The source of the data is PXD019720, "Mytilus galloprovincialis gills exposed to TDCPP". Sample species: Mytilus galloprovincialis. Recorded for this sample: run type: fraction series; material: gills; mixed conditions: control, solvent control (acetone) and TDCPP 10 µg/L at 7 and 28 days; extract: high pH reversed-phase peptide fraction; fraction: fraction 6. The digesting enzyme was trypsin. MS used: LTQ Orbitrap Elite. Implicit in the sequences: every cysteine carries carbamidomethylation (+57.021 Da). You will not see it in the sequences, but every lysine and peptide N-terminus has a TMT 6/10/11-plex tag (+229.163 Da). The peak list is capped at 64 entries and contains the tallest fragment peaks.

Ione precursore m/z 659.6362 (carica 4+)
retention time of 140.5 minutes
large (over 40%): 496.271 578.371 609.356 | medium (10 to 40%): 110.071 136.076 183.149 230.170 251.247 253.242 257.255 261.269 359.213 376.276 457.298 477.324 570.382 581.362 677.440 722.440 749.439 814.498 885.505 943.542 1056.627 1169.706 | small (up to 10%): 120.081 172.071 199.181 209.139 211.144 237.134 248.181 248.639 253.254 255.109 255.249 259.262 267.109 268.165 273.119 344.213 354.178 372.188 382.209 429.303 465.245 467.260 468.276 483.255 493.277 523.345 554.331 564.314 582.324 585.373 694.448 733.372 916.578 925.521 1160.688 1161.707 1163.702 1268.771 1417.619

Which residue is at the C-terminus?
Lysine, K.

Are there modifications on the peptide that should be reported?
No modification to report.

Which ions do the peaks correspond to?
| m/z | ion |
|---|---|
| 376.276 | y1 +K |
| 477.324 | y2 +T |
| 578.371 | y3 +T |
| 677.440 | y4 +V |
| 814.498 | y5 +H |
| 943.542 | y6 +E |
| 1056.627 | y7 +I |
| 1169.706 | y8 +I |
| 1268.771 | y9 +V |
| 359.213 | b1 +E |
| 496.271 | b2 +H |
| 248.639 | b2^2 |
| 609.356 | b3 +L |
| 722.440 | b4 +I |
| 885.505 | b5 +Y |
| 925.521 | y6-H2O |
| 468.276 | a2 |
| 581.362 | a3 |
| 694.448 | a4 |
| 172.071 | GN internal |
| 183.149 | PL-CO internal |
| 209.139 | HV-CO internal |
| 211.144 | PL internal |
| 237.134 | HV internal |
| 255.109 | GNT-H2O internal |
| 267.109 | EH internal |
| 268.165 | PLG internal |
| 273.119 | GNT internal |
| 372.188 | GNTV internal |
| 382.209 | PLGN internal |
| 483.255 | PLGNT internal |
| 493.277 | IIEH internal |
| 582.324 | PLGNTV internal |
| 110.071 | imm(H) |
| 136.076 | imm(Y) |
| 230.170 | intact tag |

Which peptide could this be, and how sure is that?
EHLIYPLGNTVIIEHVTTK
Estimated confidence: 99%